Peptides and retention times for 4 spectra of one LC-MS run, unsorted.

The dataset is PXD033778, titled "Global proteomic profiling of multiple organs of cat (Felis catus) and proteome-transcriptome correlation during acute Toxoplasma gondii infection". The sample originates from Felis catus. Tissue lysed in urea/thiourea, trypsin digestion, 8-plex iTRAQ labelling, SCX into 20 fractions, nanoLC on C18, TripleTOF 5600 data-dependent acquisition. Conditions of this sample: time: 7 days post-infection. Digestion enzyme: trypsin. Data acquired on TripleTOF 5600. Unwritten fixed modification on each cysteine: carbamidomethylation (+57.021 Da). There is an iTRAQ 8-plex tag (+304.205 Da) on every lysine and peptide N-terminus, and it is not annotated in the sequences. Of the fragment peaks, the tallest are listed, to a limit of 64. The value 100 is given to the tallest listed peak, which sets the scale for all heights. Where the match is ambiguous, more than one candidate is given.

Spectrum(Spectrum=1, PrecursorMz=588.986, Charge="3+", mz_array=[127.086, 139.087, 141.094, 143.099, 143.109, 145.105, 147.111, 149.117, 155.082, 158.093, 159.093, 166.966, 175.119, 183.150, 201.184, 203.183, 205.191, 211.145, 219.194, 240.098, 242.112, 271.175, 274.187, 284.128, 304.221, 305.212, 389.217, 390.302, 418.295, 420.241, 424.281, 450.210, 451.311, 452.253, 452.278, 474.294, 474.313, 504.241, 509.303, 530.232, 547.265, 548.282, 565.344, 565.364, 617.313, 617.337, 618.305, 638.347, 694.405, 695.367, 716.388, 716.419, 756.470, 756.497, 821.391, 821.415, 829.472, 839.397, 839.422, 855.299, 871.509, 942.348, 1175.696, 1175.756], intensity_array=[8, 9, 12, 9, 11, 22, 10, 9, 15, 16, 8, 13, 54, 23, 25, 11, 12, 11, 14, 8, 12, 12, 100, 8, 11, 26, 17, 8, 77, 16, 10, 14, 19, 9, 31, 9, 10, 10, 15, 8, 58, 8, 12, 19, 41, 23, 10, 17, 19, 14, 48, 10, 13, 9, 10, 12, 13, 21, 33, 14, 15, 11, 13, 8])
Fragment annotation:
- 158.093: y1-NH3
- 175.119: y1
- 242.112: int(SGP)
- 274.187: y2
- 305.212: whole tag
- 389.217: y3
- 424.281: a1
- 452.278: b1
- 504.241: y4
- 509.303: b2
- 638.347: b3
- 695.367: b4
- 716.388: y6
- 821.415: b6-H2O
- 829.472: y7
- 839.422: b6
Peptide candidates: {"FGEGSGPIVLDDVR": "confident, 99%"}
RT: 36.5 min

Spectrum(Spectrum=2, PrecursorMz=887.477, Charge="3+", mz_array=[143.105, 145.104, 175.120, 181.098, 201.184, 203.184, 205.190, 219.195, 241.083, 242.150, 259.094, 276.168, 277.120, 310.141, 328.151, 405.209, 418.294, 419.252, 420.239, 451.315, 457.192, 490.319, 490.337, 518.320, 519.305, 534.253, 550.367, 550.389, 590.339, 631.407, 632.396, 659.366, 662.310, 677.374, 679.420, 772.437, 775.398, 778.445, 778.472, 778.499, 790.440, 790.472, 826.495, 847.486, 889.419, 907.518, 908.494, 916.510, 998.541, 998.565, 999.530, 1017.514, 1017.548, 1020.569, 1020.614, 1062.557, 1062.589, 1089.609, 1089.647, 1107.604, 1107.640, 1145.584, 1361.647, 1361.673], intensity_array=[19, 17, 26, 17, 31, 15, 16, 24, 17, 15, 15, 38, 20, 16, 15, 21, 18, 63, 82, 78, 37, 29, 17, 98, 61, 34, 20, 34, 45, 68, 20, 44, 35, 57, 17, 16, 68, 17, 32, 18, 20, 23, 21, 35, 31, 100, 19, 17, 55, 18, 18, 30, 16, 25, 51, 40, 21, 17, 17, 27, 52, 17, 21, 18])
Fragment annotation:
- 310.141: int(PTE-H2O)
- 328.151: int(PTE)
- 419.252: b1
- 451.315: y1
- 457.192: int(PTEE)
- 490.337: a2
- 518.320: b2
- 550.389: y2
- 631.407: b3
- 679.420: y3
- 778.472: b4
- 826.495: y4
- 907.518: b5
- 998.541: y6
- 1020.614: b6
- 1089.609: b7-H2O
- 1107.640: b7
Peptide candidates: {"NVIFEISPTEEVGDFEVK": "confident, 99%"}
RT: 47.0 min

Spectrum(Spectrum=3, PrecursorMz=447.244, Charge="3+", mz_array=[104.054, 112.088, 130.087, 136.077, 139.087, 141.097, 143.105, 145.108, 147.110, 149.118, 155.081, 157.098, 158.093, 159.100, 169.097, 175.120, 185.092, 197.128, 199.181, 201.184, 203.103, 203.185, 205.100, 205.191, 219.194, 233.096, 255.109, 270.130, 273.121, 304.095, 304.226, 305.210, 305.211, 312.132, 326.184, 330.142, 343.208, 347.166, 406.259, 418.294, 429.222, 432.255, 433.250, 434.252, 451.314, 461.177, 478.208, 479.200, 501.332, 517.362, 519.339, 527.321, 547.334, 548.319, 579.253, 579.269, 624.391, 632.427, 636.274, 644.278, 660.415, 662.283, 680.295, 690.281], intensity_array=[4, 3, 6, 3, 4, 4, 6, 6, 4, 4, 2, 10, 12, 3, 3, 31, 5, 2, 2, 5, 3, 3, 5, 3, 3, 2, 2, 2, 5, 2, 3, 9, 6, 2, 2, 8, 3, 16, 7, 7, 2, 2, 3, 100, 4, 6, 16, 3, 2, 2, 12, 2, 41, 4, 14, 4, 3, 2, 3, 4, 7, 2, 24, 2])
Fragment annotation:
- 104.054: imm(M)
- 158.093: y1-NH3
- 175.120: y1
- 185.092: int(TT-H2O)
- 203.103: int(TT)
- 205.100: int(TM-CO)
- 233.096: int(TM)
- 273.121: y2-NH3
- 304.095: int(MGD)
- 305.211: whole tag
- 330.142: y3-NH3
- 347.166: y3
- 406.259: a1
- 434.252: b1
- 461.177: y4-NH3
- 478.208: y4
- 519.339: a2
- 547.334: b2
- 579.253: y5
- 632.427: a3
- 660.415: b3
- 662.283: y6-H2O
- 680.295: y6
Peptide candidates: {"ELLTTMGDR": "confident, 99%"}
RT: 28.8 min

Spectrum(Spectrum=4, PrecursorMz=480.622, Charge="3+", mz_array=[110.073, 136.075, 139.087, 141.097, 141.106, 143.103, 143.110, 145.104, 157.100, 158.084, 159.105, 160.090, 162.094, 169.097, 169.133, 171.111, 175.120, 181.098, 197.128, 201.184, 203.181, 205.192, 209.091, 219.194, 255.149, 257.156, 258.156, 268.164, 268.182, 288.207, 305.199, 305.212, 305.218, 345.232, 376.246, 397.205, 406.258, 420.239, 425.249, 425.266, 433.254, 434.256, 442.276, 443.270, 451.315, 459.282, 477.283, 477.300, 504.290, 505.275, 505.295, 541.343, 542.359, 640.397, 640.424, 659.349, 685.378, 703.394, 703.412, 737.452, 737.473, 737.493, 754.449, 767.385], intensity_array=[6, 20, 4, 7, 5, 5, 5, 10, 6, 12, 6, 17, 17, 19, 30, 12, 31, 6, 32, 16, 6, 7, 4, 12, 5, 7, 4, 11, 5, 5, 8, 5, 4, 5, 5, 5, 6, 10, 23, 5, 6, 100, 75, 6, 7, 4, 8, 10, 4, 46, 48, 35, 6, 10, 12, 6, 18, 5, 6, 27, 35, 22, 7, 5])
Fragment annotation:
- 169.097: int(AP)
- 169.133: int(PV-CO)
- 171.111: int(AV)
- 175.120: y1
- 197.128: int(PV)
- 257.156: y2-NH3
- 268.164: int(VPA)
- 305.212: whole tag
- 406.258: a1
- 425.249: y4-NH3
- 434.256: b1
- 442.276: y4
- 459.282: y9-H2O++
- 477.300: a2
- 505.295: b2
- 541.343: y5
- 640.424: y6
- 685.378: b4-H2O
- 703.394: b4
- 737.473: y7
Peptide candidates: {"EAPTPVVPAVR": "confident, 99%"}
RT: 24.0 min